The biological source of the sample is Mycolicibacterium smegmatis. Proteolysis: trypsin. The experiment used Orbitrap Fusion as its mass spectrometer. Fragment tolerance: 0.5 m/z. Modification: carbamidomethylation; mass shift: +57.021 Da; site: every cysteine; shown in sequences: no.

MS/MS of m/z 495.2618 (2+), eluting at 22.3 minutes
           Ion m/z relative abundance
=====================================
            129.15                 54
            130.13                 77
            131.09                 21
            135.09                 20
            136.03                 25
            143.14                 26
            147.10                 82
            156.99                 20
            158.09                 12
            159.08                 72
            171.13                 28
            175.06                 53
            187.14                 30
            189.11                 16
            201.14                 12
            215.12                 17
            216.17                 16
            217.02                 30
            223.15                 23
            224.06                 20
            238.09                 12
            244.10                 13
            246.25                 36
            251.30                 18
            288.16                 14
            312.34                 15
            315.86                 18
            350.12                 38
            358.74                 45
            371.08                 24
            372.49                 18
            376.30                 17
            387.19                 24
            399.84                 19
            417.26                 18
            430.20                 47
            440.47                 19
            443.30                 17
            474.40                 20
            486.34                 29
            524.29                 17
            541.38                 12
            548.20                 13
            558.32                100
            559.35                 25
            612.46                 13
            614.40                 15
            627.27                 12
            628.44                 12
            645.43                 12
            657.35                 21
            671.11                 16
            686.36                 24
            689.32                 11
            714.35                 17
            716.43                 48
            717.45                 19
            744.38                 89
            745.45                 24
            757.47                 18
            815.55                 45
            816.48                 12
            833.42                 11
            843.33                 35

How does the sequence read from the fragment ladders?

The neutral mass of the precursor (m/z 495.2618, 2+) is 988.509 Da.

The y series goes from the C-terminus, and its starting value is water plus a proton (19.018):
y1 147.10: +128.08 = K/Q
y2 246.25: +99.15 = V
y 689.32: +443.07 = a stretch that the mass alone does not identify
Step from the last y ion to MH+: 300.20 = maybe H + Y, or N + W; order not shown

For the b series, read from the N-terminus and start from a proton (1.007):
b2 244.10: +243.09 = maybe D + K/Q, or E + N, or G + W, or R + S; order not shown
b 430.20: +186.10 = maybe W, or A + D, or E + G, or S + V; order not shown
b 558.32: +128.12 = K/Q
b 744.38: +186.06 = W
b 843.33: +98.95 = V
Gap between the last b ion and the whole peptide (MH+, less water): 128.18 = K/Q

From b 244.10, y 689.32 and the neutral mass: 57.10 = G
From b 430.20, y 689.32 and the neutral mass: 129.00 = E

Putting the steps together: {243.09}GE(K/Q)WV(K/Q). This is not a full sequence.

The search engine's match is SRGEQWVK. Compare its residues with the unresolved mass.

243.09 = SR (calculated 243.133)
Calculated mass 988.509 Da; observed 988.509 Da.

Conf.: confident
Fragment ions:
147.10  y1
246.25  y2
689.32  y5
244.10  b2
430.20  b4
558.32  b5
744.38  b6
843.33  b7
129.15  y1-H2O
130.13  y1-NH3
486.34  precursor-H2O^2+
159.08  imm W
559.35  b5 13C
745.45  b6 13C